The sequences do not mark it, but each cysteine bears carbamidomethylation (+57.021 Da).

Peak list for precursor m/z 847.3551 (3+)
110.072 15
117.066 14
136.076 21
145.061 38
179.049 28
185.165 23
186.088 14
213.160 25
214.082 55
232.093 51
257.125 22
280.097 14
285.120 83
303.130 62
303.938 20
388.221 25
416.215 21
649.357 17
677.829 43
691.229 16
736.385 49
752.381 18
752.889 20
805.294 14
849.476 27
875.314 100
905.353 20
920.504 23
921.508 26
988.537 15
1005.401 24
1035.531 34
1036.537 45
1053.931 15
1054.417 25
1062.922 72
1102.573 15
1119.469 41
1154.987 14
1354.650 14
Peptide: SGSAIDSISLHW(diox)DTYPSHCNTC [80%]
Ion assignments: {"110.072": "immonium H", "117.066": "a2", "136.076": "immonium Y", "145.061": "b2", "179.049": "y1", "214.082": "b3-H2O", "232.093": "b3", "280.097": "y2", "285.120": "b4-H2O", "303.130": "b4", "388.221": "a5", "416.215": "b5", "691.229": "y5", "805.294": "y12++", "875.314": "y7", "905.353": "y14++", "1054.417": "y17-NH3++", "1062.922": "y17++", "1119.469": "y18++", "1154.987": "y19++"}

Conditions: Organism: Mus musculus. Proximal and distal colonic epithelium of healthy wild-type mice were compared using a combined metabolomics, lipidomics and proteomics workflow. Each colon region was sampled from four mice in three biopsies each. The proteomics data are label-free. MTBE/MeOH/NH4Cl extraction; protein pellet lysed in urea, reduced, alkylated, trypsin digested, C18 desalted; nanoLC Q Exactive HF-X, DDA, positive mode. Recorded for this sample: genotype: wild type; health: healthy. Digestion enzyme: trypsin. Instrument = Q Exactive HF-X; fragmentation = HCD.